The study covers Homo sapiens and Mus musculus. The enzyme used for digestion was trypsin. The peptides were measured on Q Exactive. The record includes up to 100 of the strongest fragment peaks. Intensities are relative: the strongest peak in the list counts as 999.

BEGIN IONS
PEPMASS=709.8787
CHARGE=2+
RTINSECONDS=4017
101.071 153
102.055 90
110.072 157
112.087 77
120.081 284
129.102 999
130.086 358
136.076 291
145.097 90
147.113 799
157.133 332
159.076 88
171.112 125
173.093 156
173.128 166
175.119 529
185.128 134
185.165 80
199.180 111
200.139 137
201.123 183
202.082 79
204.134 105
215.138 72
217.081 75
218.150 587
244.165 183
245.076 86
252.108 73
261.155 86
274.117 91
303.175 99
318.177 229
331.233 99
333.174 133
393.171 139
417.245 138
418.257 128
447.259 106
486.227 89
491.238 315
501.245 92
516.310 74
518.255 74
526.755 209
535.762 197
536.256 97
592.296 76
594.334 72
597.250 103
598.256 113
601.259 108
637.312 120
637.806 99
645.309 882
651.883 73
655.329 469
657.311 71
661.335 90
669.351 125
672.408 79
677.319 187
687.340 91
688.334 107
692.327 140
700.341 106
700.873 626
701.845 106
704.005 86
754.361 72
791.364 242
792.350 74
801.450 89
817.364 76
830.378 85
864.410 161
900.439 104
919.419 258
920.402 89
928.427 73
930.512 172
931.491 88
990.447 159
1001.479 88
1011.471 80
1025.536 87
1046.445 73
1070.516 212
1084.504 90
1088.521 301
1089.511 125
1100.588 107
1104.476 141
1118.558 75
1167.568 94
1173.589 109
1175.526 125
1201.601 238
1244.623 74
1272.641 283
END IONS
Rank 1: EAERDVSLTSLAK (0.99)
Chemical formula: C59H103N17O23 | Calculated mass: 1417.7413 Da | Explained intensity: 35% | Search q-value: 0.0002
Fragment annotation:
102.06	a1
112.09	R-NH3 immonium
129.10	y1-H2O
130.09	y1-NH3
147.11	y1
173.09	a2
200.14	y2-H2O
201.12	y2-NH3
218.15	y2
331.23	y3
486.23	b4
501.25	b9 2+
535.76	b10-H2O 2+
536.26	b10-NH3 2+
592.30	b11-H2O 2+
601.26	b5
700.87	precursor-H2O 2+
900.44	b8
1001.48	b9
1070.52	b10-H2O
1088.52	b10
1201.60	b11
1272.64	b12
Looks chimeric with: LSNNAQNWGMQR (2+, m/z 709.83): y1 175.12, y2 303.18, y4 491.24, y5 677.32, y6 791.36, y7 919.42, b8 928.43, y8 990.45